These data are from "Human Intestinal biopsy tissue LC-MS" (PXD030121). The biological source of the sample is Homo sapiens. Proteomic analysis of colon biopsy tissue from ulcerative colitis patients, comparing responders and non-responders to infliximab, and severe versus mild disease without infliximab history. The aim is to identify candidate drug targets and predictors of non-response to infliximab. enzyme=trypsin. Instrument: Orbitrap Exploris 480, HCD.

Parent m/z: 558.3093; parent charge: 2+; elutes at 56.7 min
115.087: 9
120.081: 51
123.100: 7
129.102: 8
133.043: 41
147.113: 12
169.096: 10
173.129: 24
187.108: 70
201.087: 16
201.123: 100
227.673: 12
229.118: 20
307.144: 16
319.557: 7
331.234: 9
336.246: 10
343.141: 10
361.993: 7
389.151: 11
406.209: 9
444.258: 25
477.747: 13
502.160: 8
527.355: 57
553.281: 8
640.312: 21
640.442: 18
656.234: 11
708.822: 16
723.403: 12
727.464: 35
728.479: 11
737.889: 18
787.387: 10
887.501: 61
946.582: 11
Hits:
1. DIC(+57.02)SLPVLAK (99%)
Chemical formula: C49H86N12O15S
Matched intensity: 50%
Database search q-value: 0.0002
Peak annotations:
y1-H2O: 129.10
C(cam) immonium: 133.04
y1: 147.11
a2: 201.12
b2: 229.12
y3: 331.23
b3: 389.15
y8++: 444.26
y5: 527.36
y6: 640.44
y7: 727.46
y8: 887.50